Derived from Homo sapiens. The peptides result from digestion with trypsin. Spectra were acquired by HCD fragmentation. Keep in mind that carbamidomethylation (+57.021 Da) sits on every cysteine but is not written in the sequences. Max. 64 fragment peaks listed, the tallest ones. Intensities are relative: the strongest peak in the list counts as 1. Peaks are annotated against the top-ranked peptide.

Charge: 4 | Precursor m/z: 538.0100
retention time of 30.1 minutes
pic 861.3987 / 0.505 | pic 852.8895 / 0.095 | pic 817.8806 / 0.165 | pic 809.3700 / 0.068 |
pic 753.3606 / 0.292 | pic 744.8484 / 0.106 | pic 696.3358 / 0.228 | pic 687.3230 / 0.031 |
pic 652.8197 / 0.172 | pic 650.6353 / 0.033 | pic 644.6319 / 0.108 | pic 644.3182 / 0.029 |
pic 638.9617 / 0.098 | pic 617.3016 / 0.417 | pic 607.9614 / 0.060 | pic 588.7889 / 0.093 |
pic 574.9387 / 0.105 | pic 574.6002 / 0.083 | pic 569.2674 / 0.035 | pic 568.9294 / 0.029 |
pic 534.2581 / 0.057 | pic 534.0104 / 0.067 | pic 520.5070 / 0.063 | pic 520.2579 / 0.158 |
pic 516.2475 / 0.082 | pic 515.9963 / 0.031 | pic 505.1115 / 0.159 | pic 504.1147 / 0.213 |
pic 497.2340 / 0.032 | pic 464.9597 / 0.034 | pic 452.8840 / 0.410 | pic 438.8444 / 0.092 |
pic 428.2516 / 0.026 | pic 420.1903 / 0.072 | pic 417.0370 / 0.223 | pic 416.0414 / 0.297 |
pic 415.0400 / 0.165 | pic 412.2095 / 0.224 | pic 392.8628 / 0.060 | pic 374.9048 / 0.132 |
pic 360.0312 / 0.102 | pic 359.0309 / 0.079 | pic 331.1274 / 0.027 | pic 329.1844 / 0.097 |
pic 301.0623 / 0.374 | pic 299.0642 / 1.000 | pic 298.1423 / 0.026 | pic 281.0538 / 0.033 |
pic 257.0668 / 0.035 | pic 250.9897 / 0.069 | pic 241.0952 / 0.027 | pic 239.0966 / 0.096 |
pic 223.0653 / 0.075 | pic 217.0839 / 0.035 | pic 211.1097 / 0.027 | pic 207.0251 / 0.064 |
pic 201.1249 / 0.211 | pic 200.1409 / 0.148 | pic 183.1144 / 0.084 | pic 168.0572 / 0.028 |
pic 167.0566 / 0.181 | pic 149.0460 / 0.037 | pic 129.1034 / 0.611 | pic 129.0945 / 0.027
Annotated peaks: y8^2 at 520.26; y9^2 at 588.79; y9^3 at 392.86; y10^2 at 617.30; y11^2 at 652.82; y12^2 at 696.34; y13^2 at 753.36; y14^2 at 817.88; y15^2 at 861.40; y15^3 at 574.60; y17^3 at 650.64; b2 at 200.14; b3 at 329.18; b4 at 428.25; y13-NH3^2 at 744.85; y14-NH3^2 at 809.37; y15-NH3^2 at 852.89; b2-NH3 at 183.11; SEN internal at 331.13; y15^3 M+1 at 574.94
ID: AKEVSENSAGHNSSWFSRR
Reliability: fairly high
Modified residues: none
Monoisotopic mass: 2148.0097 Da
Matched intensity: 34%
Backbone bonds with an ion: 10 of 18
Organism: Homo sapiens
Measured neutral mass: 2148.011 Da
Order not fixed by the main ion series: A1-K2, N12-R19